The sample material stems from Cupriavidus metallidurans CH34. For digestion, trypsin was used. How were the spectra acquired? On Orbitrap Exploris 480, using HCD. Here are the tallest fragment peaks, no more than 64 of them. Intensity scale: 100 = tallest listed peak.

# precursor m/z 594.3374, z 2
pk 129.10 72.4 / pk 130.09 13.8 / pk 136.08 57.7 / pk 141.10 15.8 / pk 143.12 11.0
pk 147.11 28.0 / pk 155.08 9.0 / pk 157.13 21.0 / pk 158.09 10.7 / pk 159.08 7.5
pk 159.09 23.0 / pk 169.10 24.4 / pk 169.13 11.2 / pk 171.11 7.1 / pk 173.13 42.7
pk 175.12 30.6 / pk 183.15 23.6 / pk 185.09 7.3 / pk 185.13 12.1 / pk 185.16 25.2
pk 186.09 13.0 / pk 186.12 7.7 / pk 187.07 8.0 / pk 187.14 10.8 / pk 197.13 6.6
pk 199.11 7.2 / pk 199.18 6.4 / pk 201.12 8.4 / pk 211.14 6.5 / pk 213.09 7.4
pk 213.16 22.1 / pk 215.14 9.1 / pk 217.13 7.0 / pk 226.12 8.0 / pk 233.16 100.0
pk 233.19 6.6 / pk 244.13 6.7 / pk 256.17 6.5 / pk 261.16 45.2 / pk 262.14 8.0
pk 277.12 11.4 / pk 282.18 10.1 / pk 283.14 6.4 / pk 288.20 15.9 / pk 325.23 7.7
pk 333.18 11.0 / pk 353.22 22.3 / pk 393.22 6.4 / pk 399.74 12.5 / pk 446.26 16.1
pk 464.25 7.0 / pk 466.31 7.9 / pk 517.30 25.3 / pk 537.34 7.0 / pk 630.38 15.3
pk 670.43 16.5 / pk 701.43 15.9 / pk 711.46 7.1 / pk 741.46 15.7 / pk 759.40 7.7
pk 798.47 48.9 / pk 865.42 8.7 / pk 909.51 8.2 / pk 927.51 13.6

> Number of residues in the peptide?
It has 11 residues.

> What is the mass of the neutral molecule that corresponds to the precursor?
Multiplying (m/z − 1.00728) by 2 gives a neutral mass of 1186.660 Da.

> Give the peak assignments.
y1 (147.11), y2 (262.14), y3 (333.18), y4 (446.26), y5 (517.30), y6 (630.38), y8 (798.47), y8^2+ (399.74), y9 (927.51), b2 (261.16), y1-18 (129.10), y1-17 (130.09), y2-18 (244.13), y9-18 (909.51), a2 (233.16), internal AIA (256.17), internal PAI (282.18), internal PAIA (353.22), internal PAIALA (537.34)

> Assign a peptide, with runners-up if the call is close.
LFEPAIALADK
Certainty: confident
Runners-up: nothing close

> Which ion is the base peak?
What appears at m/z 233.16 is a2, namely the first 2 residues (LF), charge 1+, minus CO.